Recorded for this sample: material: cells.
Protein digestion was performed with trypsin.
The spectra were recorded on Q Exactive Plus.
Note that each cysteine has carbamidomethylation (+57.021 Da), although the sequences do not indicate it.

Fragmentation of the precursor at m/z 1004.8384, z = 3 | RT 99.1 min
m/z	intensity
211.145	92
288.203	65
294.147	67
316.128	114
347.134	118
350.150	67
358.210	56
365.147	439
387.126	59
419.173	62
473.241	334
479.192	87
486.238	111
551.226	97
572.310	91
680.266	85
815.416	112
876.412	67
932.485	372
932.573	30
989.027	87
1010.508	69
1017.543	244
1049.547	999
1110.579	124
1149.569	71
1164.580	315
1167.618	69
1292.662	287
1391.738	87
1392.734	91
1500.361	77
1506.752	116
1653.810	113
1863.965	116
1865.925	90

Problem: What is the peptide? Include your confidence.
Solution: {"NSYWELWGLPLFDVKDPASVMFELR": "99%"}

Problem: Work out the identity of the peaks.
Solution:
1049.547,y9
365.147,b3
932.485,y16++
473.241,int(PLFD)
1164.580,y10
1292.662,y11
1017.543,y18++
1110.579,y19++
347.134,b3-H2O
1506.752,b12
1863.965,y16
316.128,int(WE)
1653.810,y14
486.238,int(ELWG)
551.226,b4
211.145,int(LP)
572.310,int(PLFDV)
1392.734,y12 isotope
989.027,y17++
1391.738,y12
479.192,int(YWE)
680.266,b5
350.150,int(YW)
288.203,y2
358.210,int(PLF)

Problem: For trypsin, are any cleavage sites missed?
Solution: Number missed: 1, directly after K15.